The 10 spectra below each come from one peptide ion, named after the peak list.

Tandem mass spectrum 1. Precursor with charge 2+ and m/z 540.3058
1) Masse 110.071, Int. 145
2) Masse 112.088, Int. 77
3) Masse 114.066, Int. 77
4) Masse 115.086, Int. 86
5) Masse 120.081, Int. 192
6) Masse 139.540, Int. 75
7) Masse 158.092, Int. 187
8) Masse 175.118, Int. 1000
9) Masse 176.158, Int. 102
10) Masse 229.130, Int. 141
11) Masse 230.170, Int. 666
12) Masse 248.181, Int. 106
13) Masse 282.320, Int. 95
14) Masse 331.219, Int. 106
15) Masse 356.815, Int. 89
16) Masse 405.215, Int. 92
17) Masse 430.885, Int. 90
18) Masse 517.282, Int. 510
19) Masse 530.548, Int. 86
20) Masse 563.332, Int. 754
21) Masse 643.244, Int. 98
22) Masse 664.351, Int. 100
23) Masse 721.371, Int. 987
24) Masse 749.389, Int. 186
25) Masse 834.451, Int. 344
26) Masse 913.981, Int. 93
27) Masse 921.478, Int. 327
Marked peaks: 175.118 y1, 563.332 y5, 749.389 y7, 331.219 b1, 517.282 b3, 664.351 b4, 721.371 b5, 834.451 b6, 158.092 y1-NH3, 229.130 y2-NH3, 112.088 imm. R-NH3, 120.081 imm. F, 230.170 tag ion
Sequence: [TMT6plex]-TADFGLAR [0.99]
Mass error: -0.3 ppm | Cleavages seen: 6 of 7 | Order not shown by the fragments: A2-D3

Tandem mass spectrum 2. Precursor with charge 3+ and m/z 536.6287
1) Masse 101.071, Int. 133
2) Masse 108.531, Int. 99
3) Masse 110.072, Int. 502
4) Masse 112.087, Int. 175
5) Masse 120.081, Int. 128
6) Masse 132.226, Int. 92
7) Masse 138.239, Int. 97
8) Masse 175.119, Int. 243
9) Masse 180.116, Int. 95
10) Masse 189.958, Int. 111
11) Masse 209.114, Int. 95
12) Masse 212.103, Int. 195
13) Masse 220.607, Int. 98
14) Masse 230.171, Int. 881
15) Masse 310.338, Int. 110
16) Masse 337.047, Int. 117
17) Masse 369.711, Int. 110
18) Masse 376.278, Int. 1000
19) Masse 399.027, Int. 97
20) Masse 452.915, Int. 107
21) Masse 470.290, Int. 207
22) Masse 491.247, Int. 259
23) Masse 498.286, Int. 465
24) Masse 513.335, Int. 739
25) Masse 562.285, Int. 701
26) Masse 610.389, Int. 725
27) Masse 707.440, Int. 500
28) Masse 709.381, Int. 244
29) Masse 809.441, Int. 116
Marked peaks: 376.278 y1, 513.335 y2, 610.389 y3, 707.440 y4, 491.247 b2, 562.285 b3, 498.286 b3-CH4SO, 709.381 b5-CH4SO, 212.103 int. PN, 101.071 imm. Q, 110.072 imm. H, 230.171 tag ion
Sequence: [TMT6plex]-M[Oxidation]NAPNQPPHK[TMT6plex] [0.99]
Mass error: -0.8 ppm | Cleavages seen: 6 of 9 | Order not shown by the fragments: M1-N2, P4-Q6

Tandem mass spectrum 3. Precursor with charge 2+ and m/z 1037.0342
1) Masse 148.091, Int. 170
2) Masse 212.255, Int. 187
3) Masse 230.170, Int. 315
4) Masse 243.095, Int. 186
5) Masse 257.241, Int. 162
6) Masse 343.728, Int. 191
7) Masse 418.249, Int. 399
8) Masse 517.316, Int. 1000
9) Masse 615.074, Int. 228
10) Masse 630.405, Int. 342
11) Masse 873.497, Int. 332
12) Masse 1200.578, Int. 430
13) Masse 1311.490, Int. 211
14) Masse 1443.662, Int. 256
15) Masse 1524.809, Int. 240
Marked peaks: 1200.578 y11, 1443.662 y13, 418.249 b2, 517.316 b3, 630.405 b4, 873.497 b6, 230.170 tag ion
Sequence: [TMT6plex]-STVIENPGALC[Carbamidomethyl]SPQSQR [0.90]
Mass error: +0.7 ppm | Cleavages seen: 4 of 16 | Order not shown by the fragments: S1-T2, E5-N6, P7-R17

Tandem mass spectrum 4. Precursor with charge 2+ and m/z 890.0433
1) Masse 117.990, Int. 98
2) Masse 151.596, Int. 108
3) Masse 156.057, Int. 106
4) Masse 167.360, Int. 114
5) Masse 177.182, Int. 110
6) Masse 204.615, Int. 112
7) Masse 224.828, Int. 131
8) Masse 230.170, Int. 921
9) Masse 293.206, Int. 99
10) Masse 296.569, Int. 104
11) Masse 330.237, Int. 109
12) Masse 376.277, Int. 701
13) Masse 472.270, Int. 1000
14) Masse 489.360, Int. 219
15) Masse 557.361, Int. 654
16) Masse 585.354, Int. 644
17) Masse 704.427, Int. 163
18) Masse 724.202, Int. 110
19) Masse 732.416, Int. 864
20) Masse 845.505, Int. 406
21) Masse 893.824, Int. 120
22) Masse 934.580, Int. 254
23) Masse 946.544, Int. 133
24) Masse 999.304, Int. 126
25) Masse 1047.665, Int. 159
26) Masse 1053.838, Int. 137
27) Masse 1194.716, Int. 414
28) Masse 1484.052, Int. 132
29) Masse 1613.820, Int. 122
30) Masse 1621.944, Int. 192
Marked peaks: 376.277 y1, 489.360 y2, 934.580 y7, 1047.665 y8, 1194.716 y9, 472.270 b3, 585.354 b4, 732.416 b5, 845.505 b6, 946.544 b7, 330.237 a2, 557.361 a4, 704.427 a5, 230.170 tag ion
Sequence: [TMT6plex]-GANIFLTSSGLIK[TMT6plex] [0.99]
Mass error: +0.7 ppm | Cleavages seen: 7 of 12 | Order not shown by the fragments: G1-N3, S8-L11

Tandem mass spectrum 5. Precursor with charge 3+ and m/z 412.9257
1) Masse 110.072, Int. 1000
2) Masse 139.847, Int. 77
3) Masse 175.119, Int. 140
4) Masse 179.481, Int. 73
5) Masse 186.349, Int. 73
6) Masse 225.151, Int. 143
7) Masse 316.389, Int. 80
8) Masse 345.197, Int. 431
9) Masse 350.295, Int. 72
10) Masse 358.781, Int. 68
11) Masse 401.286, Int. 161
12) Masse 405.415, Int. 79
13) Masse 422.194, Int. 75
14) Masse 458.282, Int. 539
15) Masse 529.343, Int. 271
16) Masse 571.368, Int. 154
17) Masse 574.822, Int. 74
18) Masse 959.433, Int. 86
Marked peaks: 175.119 y1, 401.286 y3, 529.343 y4, 345.197 b1, 458.282 b2, 571.368 b3, 110.072 imm. H
Sequence: [TMT6plex]-DLIHQLLR [0.99]
Mass error: -0.0 ppm | Cleavages seen: 6 of 7 | Order not shown by the fragments: none

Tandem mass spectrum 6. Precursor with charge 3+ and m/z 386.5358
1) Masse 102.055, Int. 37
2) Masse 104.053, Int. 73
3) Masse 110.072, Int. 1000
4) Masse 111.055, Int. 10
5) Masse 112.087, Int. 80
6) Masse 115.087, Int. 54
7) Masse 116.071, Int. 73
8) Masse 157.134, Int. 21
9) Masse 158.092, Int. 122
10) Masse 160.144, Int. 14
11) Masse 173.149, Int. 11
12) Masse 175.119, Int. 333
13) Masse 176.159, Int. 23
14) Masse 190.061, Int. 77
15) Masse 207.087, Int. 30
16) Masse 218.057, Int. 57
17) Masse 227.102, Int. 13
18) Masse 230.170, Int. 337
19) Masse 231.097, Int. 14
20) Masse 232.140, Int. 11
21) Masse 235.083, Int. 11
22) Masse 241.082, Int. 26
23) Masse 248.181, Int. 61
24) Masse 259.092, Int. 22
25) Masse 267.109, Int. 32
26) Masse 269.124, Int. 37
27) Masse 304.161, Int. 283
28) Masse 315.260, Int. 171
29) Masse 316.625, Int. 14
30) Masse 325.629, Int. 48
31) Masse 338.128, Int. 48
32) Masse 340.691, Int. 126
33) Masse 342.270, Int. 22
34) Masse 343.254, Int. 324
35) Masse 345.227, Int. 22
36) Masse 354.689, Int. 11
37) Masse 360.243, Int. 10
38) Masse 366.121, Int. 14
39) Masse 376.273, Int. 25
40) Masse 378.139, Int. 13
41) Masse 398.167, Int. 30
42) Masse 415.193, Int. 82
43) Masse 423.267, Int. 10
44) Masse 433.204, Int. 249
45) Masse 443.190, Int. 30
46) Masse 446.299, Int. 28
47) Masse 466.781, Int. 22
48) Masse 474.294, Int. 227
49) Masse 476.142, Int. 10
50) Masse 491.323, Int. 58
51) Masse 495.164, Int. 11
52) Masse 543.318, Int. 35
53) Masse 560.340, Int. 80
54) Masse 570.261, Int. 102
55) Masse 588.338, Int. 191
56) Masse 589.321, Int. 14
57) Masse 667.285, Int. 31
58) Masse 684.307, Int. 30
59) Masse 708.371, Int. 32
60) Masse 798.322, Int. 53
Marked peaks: 175.119 y1, 304.161 y2, 433.204 y3, 570.261 y4, 684.307 y5, 343.254 b1, 474.294 b2, 588.338 b3, 158.092 y1-NH3, 415.193 y3-H2O, 667.285 y5-NH3, 798.322 y6-NH3, 708.371 b4-NH3, 354.689 b4-NH3^2, 315.260 a1, 446.299 a2, 560.340 a3, 231.097 int. EE-CO, 241.082 int. EE-H2O, 259.092 int. EE, 267.109 int. HE, 102.055 imm. E, 104.053 imm. M, 110.072 imm. H, 112.087 imm. R-NH3, 230.170 tag ion
Sequence: [TMT6plex]-IMNHEER [0.99]
Mass error: -0.5 ppm | Cleavages seen: 6 of 6 | Order not shown by the fragments: none

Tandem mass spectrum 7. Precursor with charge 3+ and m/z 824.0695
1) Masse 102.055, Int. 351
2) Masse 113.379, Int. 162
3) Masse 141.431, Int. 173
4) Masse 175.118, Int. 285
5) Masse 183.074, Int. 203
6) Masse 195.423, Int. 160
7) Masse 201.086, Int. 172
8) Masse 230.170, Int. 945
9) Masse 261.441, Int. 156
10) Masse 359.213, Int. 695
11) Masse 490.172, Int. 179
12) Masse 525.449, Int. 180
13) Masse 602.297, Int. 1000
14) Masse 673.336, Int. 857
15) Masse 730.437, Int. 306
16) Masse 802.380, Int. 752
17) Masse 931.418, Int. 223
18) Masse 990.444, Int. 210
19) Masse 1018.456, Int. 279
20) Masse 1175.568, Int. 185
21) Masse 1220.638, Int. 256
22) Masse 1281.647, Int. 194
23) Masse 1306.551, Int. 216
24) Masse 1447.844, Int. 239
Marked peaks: 175.118 y1, 359.213 b1, 602.297 b4, 673.336 b5, 802.380 b6, 931.418 b7, 1018.456 b8, 730.437 y4-NH3, 201.086 int. EA, 102.055 imm. E, 230.170 tag ion
Sequence: [TMT6plex]-EGGEAEESATDTTSETNK[TMT6plex]R [0.90]
Mass error: -0.2 ppm | Cleavages seen: 7 of 18 | Order not shown by the fragments: G2-E4, A9-K18

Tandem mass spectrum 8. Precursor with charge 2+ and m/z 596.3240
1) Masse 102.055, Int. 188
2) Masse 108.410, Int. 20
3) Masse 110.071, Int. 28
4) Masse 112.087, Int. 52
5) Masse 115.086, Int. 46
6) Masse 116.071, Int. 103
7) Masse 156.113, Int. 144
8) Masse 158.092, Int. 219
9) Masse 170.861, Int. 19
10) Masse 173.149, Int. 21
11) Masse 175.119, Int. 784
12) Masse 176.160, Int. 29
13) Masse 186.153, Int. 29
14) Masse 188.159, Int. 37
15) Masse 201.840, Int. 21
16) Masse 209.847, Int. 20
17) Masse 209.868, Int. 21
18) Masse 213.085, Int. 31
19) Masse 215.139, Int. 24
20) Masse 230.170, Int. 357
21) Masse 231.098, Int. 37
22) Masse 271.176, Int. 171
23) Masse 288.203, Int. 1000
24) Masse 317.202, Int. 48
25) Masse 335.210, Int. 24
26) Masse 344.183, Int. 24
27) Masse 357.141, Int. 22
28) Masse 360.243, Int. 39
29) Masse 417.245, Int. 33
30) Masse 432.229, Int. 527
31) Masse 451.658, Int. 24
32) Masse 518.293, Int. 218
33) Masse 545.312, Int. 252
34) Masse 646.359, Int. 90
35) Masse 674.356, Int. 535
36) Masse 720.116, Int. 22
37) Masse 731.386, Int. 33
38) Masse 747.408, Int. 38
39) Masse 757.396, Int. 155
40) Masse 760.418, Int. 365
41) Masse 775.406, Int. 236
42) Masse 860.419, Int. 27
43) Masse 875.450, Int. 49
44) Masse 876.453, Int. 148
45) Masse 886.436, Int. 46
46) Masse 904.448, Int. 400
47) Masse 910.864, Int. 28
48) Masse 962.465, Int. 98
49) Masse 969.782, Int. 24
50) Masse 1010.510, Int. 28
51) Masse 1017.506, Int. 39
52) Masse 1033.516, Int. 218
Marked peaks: 175.119 y1, 288.203 y2, 417.245 y3, 518.293 y4, 760.418 y6, 875.450 y7, 317.202 b1, 432.229 b2, 545.312 b3, 674.356 b4, 775.406 b5, 904.448 b6, 158.092 y1-NH3, 271.176 y2-NH3, 757.396 b5-H2O, 886.436 b6-H2O, 646.359 a4, 747.408 a5, 876.453 a6, 213.085 int. ET-H2O, 231.098 int. ET, 344.183 int. LET, 102.055 imm. E, 112.087 imm. R-NH3, 230.170 tag ion
Sequence: [TMT6plex]-SDLETELR [0.99]
Mass error: -0.9 ppm | Cleavages seen: 7 of 7 | Order not shown by the fragments: none

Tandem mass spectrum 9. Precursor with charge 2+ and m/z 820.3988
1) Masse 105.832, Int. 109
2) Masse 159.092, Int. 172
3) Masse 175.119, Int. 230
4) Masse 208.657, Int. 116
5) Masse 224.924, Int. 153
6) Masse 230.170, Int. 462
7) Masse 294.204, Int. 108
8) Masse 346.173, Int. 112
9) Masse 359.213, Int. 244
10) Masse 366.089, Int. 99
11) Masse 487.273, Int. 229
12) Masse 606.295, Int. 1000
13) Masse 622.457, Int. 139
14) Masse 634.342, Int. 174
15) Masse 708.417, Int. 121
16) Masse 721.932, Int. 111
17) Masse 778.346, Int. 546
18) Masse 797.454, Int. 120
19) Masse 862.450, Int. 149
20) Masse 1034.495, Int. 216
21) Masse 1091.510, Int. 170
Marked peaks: 175.119 y1, 606.295 y5, 778.346 y7, 359.213 b1, 487.273 b2, 634.342 b3, 862.450 b5, 1034.495 b7, 1091.510 b8, 346.173 y3-NH3, 159.092 imm. W, 230.170 tag ion
Sequence: [TMT6plex]-EQFLDGDGWTSR [0.99]
Mass error: -0.6 ppm | Cleavages seen: 7 of 11 | Order not shown by the fragments: L4-D5, G6-D7, W9-S11

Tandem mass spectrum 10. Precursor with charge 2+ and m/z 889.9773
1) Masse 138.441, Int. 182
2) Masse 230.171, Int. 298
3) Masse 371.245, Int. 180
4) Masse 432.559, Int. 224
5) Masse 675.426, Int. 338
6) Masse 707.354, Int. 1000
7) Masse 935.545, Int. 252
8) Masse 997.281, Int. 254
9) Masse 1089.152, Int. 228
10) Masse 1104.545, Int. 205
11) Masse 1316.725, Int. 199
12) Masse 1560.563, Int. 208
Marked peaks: 675.426 y4, 935.545 y6, 707.354 b4, 1104.545 b7, 230.171 tag ion
Sequence: [TMT6plex]-NTFDHPYPTTK[TMT6plex] [0.90]
Mass error: -0.2 ppm | Cleavages seen: 3 of 10 | Order not shown by the fragments: N1-D4, P6-Y7, P8-K11

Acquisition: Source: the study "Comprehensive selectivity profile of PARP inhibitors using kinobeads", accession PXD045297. The sample was obtained from Homo sapiens. Protein cleavage by trypsin.